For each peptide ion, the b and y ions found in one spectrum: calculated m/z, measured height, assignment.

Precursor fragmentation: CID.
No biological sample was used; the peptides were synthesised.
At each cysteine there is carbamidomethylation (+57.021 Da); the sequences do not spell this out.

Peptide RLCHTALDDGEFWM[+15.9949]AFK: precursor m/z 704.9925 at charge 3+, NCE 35
#1 270.192 : 11 b2
#2 284.145 : 7 b4^2
#3 294.181 : 8 y2
#4 334.668 : 14 b5^2
#5 365.218 : 9 y3
#6 370.187 : 35 b6^2
#7 423.204 : 7 y6^2
#8 426.729 : 24 b7^2
#9 430.223 : 8 b3
#10 484.243 : 70 b8^2
#11 512.254 : 13 y4
#12 516.236 : 8 y8^2
#13 541.756 : 60 b9^2
#14 567.282 : 19 b4
#15 570.267 : 32 b10^2
#16 634.788 : 100 b11^2
#17 668.330 : 15 b5
#18 687.805 : 54 y11^2
#19 698.333 : 30 y5
#20 708.322 : 4 b12^2
#21 723.324 : 3 y12^2
#22 739.367 : 15 b6
#23 801.362 : 23 b13^2
#24 842.377 : 7 y14^2
#25 845.401 : 48 y6
#26 852.451 : 10 b7
#27 874.880 : 31 b14^2
#28 910.398 : 42 b15^2
#29 922.393 : 2 y15^2
#30 967.478 : 10 b8
#31 974.444 : 20 y7
#32 983.932 : 31 b16^2
#33 1031.466 : 30 y8
#34 1082.505 : 9 b9
#35 1139.526 : 3 b10
#36 1146.492 : 23 y9
#37 1261.519 : 25 y10
#38 1268.569 : 6 b11
#39 1374.604 : 13 y11
#40 1415.637 : 1 b12
#41 1445.641 : 4 y12

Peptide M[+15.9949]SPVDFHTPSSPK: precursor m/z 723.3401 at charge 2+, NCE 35
#1 235.075 : 3 b2
#2 244.166 : 5 y2
#3 331.198 : 3 y3
#4 332.127 : 1 b3
#5 377.198 : 1 y7^2
#6 418.230 : 1 y4
#7 431.196 : 3 b4
#8 450.732 : 1 y8^2
#9 466.203 : 1 b8^2
#10 508.246 : 4 y9^2
#11 515.282 : 33 y5
#12 546.223 : 8 b5
#13 557.780 : 1 y10^2
#14 558.245 : 1 b10^2
#15 606.306 : 100 y11^2
#16 616.330 : 19 y6
#17 649.822 : 5 y12^2
#18 650.287 : 5 b12^2
#19 693.291 : 6 b6
#20 753.389 : 16 y7
#21 830.350 : 10 b7
#22 900.457 : 25 y8
#23 931.398 : 18 b8
#24 1015.484 : 19 y9
#25 1028.451 : 1 b9
#26 1114.553 : 4 y10
#27 1115.483 : 3 b10
#28 1202.515 : 5 b11
#29 1211.605 : 19 y11
#30 1298.638 : 1 y12
#31 1299.567 : 1 b12

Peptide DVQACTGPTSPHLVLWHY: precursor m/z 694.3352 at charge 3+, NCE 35
#1 215.103 : 3 b2
#2 253.113 : 1 y3^2
#3 319.140 : 1 y2
#4 343.161 : 11 b3
#5 359.190 : 1 y5^2
#6 414.198 : 11 b4
#7 484.261 : 4 y7^2
#8 505.219 : 1 y3
#9 532.787 : 4 y8^2
#10 574.229 : 6 b5
#11 626.827 : 1 y10^2
#12 675.277 : 23 b6
#13 675.354 : 23 y11^2
#14 682.817 : 3 b13^2
#15 703.864 : 19 y12^2
#16 717.372 : 1 y5
#17 732.298 : 3 b7
#18 732.351 : 3 b14^2
#19 754.388 : 46 y13^2
#20 788.893 : 1 b15^2
#21 830.456 : 1 y6
#22 834.404 : 65 y14^2
#23 869.922 : 100 y15^2
#24 881.933 : 1 b16^2
#25 930.399 : 3 b9
#26 933.951 : 33 y16^2
#27 950.462 : 4 b17^2
#28 967.515 : 1 y7
#29 983.486 : 1 y17^2
#30 1017.431 : 1 b10
#31 1064.568 : 1 y8
#32 1114.483 : 1 b11
#33 1151.600 : 1 y9
#34 1251.542 : 1 b12
#35 1252.647 : 1 y10
#36 1349.700 : 1 y11
#37 1364.626 : 1 b13
#38 1406.722 : 1 y12
#39 1507.769 : 1 y13

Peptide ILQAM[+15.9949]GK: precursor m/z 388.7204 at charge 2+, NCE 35
#1 147.113 : 9 y1
#2 204.134 : 2 y2
#3 227.175 : 36 b2
#4 275.636 : 6 y5^2
#5 332.178 : 12 y6^2
#6 351.170 : 14 y3
#7 355.234 : 14 b3
#8 422.207 : 22 y4
#9 426.271 : 6 b4
#10 550.265 : 100 y5
#11 573.307 : 4 b5
#12 630.328 : 6 b6
#13 663.349 : 14 y6

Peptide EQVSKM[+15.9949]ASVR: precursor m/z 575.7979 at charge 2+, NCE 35
#1 175.119 : 12 y1
#2 258.108 : 30 b2
#3 274.187 : 5 y2
#4 286.656 : 2 b5^2
#5 354.197 : 4 y6^2
#6 357.177 : 13 b3
#7 360.173 : 1 b6^2
#8 361.219 : 19 y3
#9 395.692 : 6 b7^2
#10 397.713 : 13 y7^2
#11 432.257 : 35 y4
#12 439.208 : 9 b8^2
#13 444.209 : 5 b4
#14 447.247 : 62 y8^2
#15 511.277 : 57 y9^2
#16 579.292 : 21 y5
#17 707.387 : 26 y6
#18 719.339 : 6 b6
#19 790.376 : 12 b7
#20 794.419 : 100 y7
#21 877.408 : 4 b8
#22 893.487 : 66 y8
#23 976.477 : 8 b9
#24 1021.546 : 1 y9

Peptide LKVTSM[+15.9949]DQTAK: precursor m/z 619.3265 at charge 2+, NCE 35
#1 218.150 : 2 y2
#2 242.186 : 23 b2
#3 265.171 : 1 b5^2
#4 319.198 : 3 y3
#5 341.255 : 19 b3
#6 355.163 : 1 y6^2
#7 396.202 : 1 b7^2
#8 398.679 : 1 y7^2
#9 442.302 : 5 b4
#10 447.256 : 14 y4
#11 449.203 : 1 y8^2
#12 460.231 : 1 b8^2
#13 498.737 : 2 y9^2
#14 510.755 : 1 b9^2
#15 529.334 : 2 b5
#16 546.274 : 1 b10^2
#17 562.784 : 21 y10^2
#18 676.370 : 2 b6
#19 709.319 : 6 y6
#20 791.397 : 19 b7
#21 796.351 : 23 y7
#22 897.398 : 65 y8
#23 919.455 : 3 b8
#24 996.467 : 100 y9
#25 1020.503 : 3 b9
#26 1091.540 : 9 b10
#27 1124.562 : 1 y10

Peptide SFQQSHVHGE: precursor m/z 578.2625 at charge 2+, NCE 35
#1 205.082 : 5 y2
#2 235.108 : 14 b2
#3 289.638 : 1 y5^2
#4 333.154 : 1 y6^2
#5 342.141 : 48 y3
#6 358.162 : 1 b6^2
#7 363.166 : 9 b3
#8 397.183 : 2 y7^2
#9 441.209 : 27 y4
#10 461.212 : 42 y8^2
#11 476.225 : 100 b8^2
#12 491.225 : 13 b4
#13 504.736 : 44 b9^2
#14 534.747 : 13 y9^2
#15 578.257 : 1 b5
#16 578.268 : 1 y5
#17 665.300 : 65 y6
#18 715.316 : 20 b6
#19 793.359 : 41 y7
#20 814.384 : 37 b7
#21 921.417 : 24 y8
#22 951.443 : 20 b8
#23 1008.465 : 1 b9

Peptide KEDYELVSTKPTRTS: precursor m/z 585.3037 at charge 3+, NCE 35
#1 182.103 : 1 y3^2
#2 187.090 : 1 b3^2
#3 258.145 : 2 b2
#4 281.153 : 6 y5^2
#5 345.201 : 3 y6^2
#6 363.199 : 1 y3
#7 373.172 : 4 b3
#8 389.685 : 1 b6^2
#9 395.725 : 2 y7^2
#10 439.219 : 10 b7^2
#11 439.241 : 10 y8^2
#12 464.246 : 2 y4
#13 482.735 : 1 b8^2
#14 488.775 : 4 y9^2
#15 533.259 : 3 b9^2
#16 536.235 : 2 b4
#17 545.317 : 11 y10^2
#18 561.299 : 84 y5
#19 609.838 : 5 y11^2
#20 645.832 : 1 b11^2
#21 665.278 : 6 b5
#22 689.394 : 8 y6
#23 691.370 : 24 y12^2
#24 696.356 : 2 b12^2
#25 748.883 : 44 y13^2
#26 774.407 : 3 b13^2
#27 778.362 : 8 b6
#28 790.442 : 9 y7
#29 813.404 : 100 y14^2
#30 824.931 : 10 b14^2
#31 877.430 : 24 b7
#32 877.474 : 24 y8
#33 964.462 : 4 b8
#34 976.542 : 3 y9
#35 1065.510 : 7 b9
#36 1089.626 : 1 y10
#37 1193.605 : 1 b10
#38 1218.669 : 1 y11

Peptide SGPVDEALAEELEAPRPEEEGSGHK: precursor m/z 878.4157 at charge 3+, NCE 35
#1 307.648 : 1 y6^2
#2 341.182 : 7 b4
#3 341.193 : 7 y3
#4 372.170 : 1 y7^2
#5 428.225 : 1 y4
#6 456.209 : 7 b5
#7 485.217 : 2 y9^2
#8 485.247 : 2 y5
#9 563.268 : 2 y10^2
#10 585.251 : 3 b6
#11 611.794 : 44 y11^2
#12 614.289 : 3 y6
#13 647.313 : 100 y12^2
#14 656.289 : 9 b7
#15 711.834 : 22 y13^2
#16 743.332 : 2 y7
#17 769.373 : 26 b8
#18 832.897 : 31 y15^2
#19 832.910 : 31 b16^2
#20 840.410 : 17 b9
#21 881.436 : 1 b17^2
#22 969.427 : 9 y9
#23 969.452 : 9 b10
#24 1010.479 : 1 b19^2
#25 1075.000 : 2 b20^2
#26 1098.495 : 7 b11
#27 1103.511 : 1 b21^2
#28 1175.538 : 3 b23^2
#29 1211.579 : 6 b12
#30 1222.581 : 1 y11
#31 1293.618 : 1 y12
#32 1340.622 : 20 b13
#33 1411.659 : 10 b14
#34 1422.661 : 1 y13
#35 1535.745 : 1 y14

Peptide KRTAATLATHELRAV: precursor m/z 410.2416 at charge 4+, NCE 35
#1 118.086 : 1 y1
#2 129.422 : 1 b3^3
#3 143.105 : 1 b2^2
#4 153.101 : 1 b4^3
#5 173.116 : 2 y3^2
#6 176.780 : 1 b5^3
#7 189.123 : 1 y2
#8 193.629 : 1 b3^2
#9 229.148 : 2 b4^2
#10 229.658 : 1 y4^2
#11 242.142 : 9 y6^3
#12 248.157 : 1 b7^3
#13 264.666 : 5 b5^2
#14 271.836 : 1 b8^3
#15 285.203 : 6 b2
#16 294.179 : 2 y5^2
#17 299.503 : 2 y8^3
#18 315.190 : 5 b6^2
#19 337.198 : 18 y9^3
#20 345.224 : 16 y3
#21 351.205 : 21 b10^3
#22 362.709 : 30 y6^2
#23 370.880 : 18 y10^3
#24 371.732 : 10 b7^2
#25 394.219 : 18 b11^3
#26 394.559 : 18 y11^3
#27 413.233 : 9 y7^2
#28 418.238 : 1 y12^3
#29 448.751 : 100 y8^2
#30 451.921 : 4 y13^3
#31 457.288 : 6 b4
#32 457.775 : 6 b9^2
#33 458.309 : 30 y4
#34 503.955 : 18 y14^3
#35 505.293 : 65 y9^2
#36 507.627 : 4 b14^3
#37 526.304 : 9 b10^2
#38 528.325 : 5 b5
#39 555.817 : 48 y10^2
#40 587.351 : 40 y5
#41 590.825 : 1 b11^2
#42 591.336 : 11 y11^2
#43 626.854 : 3 y12^2
#44 629.373 : 2 b6
#45 647.367 : 1 b12^2
#46 677.378 : 1 y13^2
#47 724.410 : 4 y6
#48 725.418 : 4 b13^2
#49 742.457 : 1 b7
#50 813.494 : 1 b8
#51 825.458 : 2 y7
#52 896.495 : 2 y8
#53 914.542 : 1 b9
#54 1009.579 : 1 y9

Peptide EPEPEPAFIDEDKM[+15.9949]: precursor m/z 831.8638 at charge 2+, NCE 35
#1 294.148 : 3 y2
#2 356.145 : 5 b3
#3 409.175 : 6 y3
#4 453.198 : 1 b4
#5 457.202 : 1 y7^2
#6 492.721 : 1 y8^2
#7 538.218 : 6 y4
#8 541.247 : 6 y9^2
#9 582.241 : 1 b5
#10 605.768 : 1 y10^2
#11 653.245 : 51 y5
#12 654.295 : 52 y11^2
#13 679.293 : 1 b6
#14 718.816 : 6 y12^2
#15 749.341 : 1 b13^2
#16 750.330 : 1 b7
#17 766.329 : 42 y6
#18 767.343 : 14 y13^2
#19 897.399 : 1 b8
#20 913.397 : 31 y7
#21 984.434 : 3 y8
#22 1010.483 : 2 b9
#23 1081.487 : 100 y9
#24 1125.510 : 2 b10
#25 1210.530 : 1 y10
#26 1254.552 : 1 b11
#27 1307.582 : 11 y11
#28 1369.579 : 2 b12
#29 1436.625 : 1 y12
#30 1497.674 : 1 b13

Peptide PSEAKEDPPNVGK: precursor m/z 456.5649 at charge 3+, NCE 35
#1 147.113 : 1 y1
#2 152.105 : 1 y3^2
#3 185.092 : 2 b2
#4 204.134 : 1 y2
#5 209.126 : 1 y4^2
#6 257.137 : 1 b5^2
#7 257.653 : 1 y5^2
#8 303.203 : 1 y3
#9 306.179 : 14 y6^2
#10 314.135 : 1 b3
#11 321.658 : 1 b6^2
#12 363.693 : 1 y7^2
#13 379.172 : 100 b7^2
#14 385.172 : 4 b4
#15 417.246 : 1 y4
#16 427.698 : 1 b8^2
#17 428.214 : 1 y8^2
#18 476.225 : 1 b9^2
#19 492.261 : 1 y9^2
#20 513.267 : 2 b5
#21 514.298 : 5 y5
#22 527.780 : 3 y10^2
#23 533.246 : 1 b10^2
#24 592.301 : 5 y11^2
#25 611.291 : 63 b12^2
#26 611.351 : 63 y6
#27 635.817 : 16 y12^2
#28 642.309 : 1 b6
#29 726.378 : 1 y7
#30 757.336 : 4 b7
#31 854.389 : 1 b8
#32 855.421 : 1 y8
#33 951.442 : 1 b9
#34 1054.553 : 1 y10
#35 1065.485 : 1 b10

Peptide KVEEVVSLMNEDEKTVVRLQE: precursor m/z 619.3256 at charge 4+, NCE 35
#1 179.110 : 1 b3^2
#2 228.171 : 1 b2
#3 273.156 : 1 y4^2
#4 276.119 : 1 y2
#5 293.166 : 1 b5^2
#6 322.690 : 4 y5^2
#7 342.700 : 4 b6^2
#8 357.213 : 1 b3
#9 372.224 : 1 y6^2
#10 386.216 : 4 b7^2
#11 389.203 : 2 y3
#12 406.223 : 1 y10^3
#13 422.748 : 1 y7^2
#14 442.758 : 3 b8^2
#15 486.256 : 3 b4
#16 486.795 : 2 y8^2
#17 487.251 : 2 y12^3
#18 508.278 : 7 b9^2
#19 544.271 : 6 b14^3
#20 545.304 : 12 y4
#21 551.317 : 4 y9^2
#22 565.300 : 4 b10^2
#23 568.626 : 18 y14^3
#24 577.954 : 17 b15^3
#25 585.324 : 17 b5
#26 597.637 : 13 y15^3
#27 608.830 : 5 y10^2
#28 610.977 : 13 b16^3
#29 629.821 : 3 b11^2
#30 630.659 : 4 y16^3
#31 644.373 : 100 y5
#32 663.682 : 1 y17^3
#33 673.352 : 3 y11^2
#34 684.393 : 15 b6
#35 687.334 : 2 b12^2
#36 696.033 : 11 b18^3
#37 706.696 : 1 y18^3
#38 730.373 : 22 y12^2
#39 733.728 : 16 b19^3
#40 743.441 : 12 y6
#41 749.711 : 6 y19^3
#42 751.856 : 3 b13^2
#43 771.425 : 18 b7
#44 795.893 : 52 y13^2
#45 815.903 : 10 b14^2
#46 844.489 : 5 y7
#47 852.435 : 10 y14^2
#48 866.427 : 36 b15^2
#49 884.509 : 9 b8
#50 895.951 : 34 y15^2
#51 915.961 : 15 b16^2
#52 945.485 : 2 y16^2
#53 965.496 : 1 b17^2
#54 972.584 : 1 y8
#55 1015.549 : 1 b9
#56 1043.546 : 1 b18^2
#57 1059.541 : 1 y18^2
#58 1100.088 : 1 b19^2
#59 1101.626 : 1 y9
#60 1129.592 : 1 b10
#61 1216.653 : 1 y10
#62 1258.635 : 1 b11
#63 1373.662 : 1 b12
#64 1459.739 : 1 y12
#65 1502.704 : 1 b13

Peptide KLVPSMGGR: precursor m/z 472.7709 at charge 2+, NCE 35
#1 175.119 : 1 y1
#2 219.657 : 1 b4^2
#3 232.140 : 1 y2
#4 242.186 : 5 b2
#5 254.121 : 1 y5^2
#6 263.173 : 1 b5^2
#7 289.162 : 1 y3
#8 302.647 : 3 y6^2
#9 341.255 : 26 b3
#10 352.181 : 4 y7^2
#11 357.204 : 1 b7^2
#12 385.715 : 1 b8^2
#13 408.723 : 1 y8^2
#14 420.202 : 1 y4
#15 438.307 : 1 b4
#16 507.234 : 2 y5
#17 525.340 : 1 b5
#18 604.287 : 100 y6
#19 656.380 : 1 b6
#20 703.356 : 34 y7
#21 713.401 : 1 b7
#22 770.423 : 1 b8
#23 816.440 : 28 y8